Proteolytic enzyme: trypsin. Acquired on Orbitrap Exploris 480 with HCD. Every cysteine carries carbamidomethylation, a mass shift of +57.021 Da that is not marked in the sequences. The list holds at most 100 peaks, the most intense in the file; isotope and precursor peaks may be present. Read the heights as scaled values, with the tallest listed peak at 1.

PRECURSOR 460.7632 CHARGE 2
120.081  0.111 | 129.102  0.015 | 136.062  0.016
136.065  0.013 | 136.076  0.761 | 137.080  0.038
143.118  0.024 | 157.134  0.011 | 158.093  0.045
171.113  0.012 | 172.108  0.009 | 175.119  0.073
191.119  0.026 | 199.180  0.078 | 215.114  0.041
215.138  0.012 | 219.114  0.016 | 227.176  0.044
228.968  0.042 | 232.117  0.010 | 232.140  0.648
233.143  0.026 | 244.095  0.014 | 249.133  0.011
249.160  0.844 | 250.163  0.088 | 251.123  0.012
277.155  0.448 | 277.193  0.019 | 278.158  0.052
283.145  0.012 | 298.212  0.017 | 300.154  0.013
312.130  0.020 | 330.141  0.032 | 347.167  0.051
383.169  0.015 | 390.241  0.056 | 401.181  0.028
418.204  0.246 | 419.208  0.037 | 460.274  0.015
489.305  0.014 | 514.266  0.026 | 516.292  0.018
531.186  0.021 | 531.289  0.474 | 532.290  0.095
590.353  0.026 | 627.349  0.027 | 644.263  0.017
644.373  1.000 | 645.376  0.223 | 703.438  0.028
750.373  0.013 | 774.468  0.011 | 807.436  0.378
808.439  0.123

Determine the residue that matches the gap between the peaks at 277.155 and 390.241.
Spacing 113.086 -> leucine or isoleucine (L/I), residue mass 113.084.

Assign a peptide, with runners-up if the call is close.
IYLLADGR - 0.99

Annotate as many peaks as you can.
Y immonium = 136.076; Y immonium M+1 = 137.080; y1-NH3 = 158.093; y1 = 175.119; internal LL-CO = 199.180; y2-NH3 = 215.114; internal LL = 227.176; y2 = 232.140; y2 M+1 = 233.143; internal ADG = 244.095; a2 = 249.160; a2 M+1 = 250.163; b2 = 277.155; b2 M+1 = 278.158; internal LLA = 298.212; internal LAD = 300.154; y3-NH3 = 330.141; y3 = 347.167; b3 = 390.241; y4-NH3 = 401.181; y4 = 418.204; y4 M+1 = 419.208; y5-NH3 = 514.266; y5 = 531.289; y5 M+1 = 532.290; y6-NH3 = 627.349; y6 = 644.373; y6 M+1 = 645.376; y7 = 807.436; y7 M+1 = 808.439

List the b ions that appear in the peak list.
b2 and b3.

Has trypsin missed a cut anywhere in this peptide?
It has none.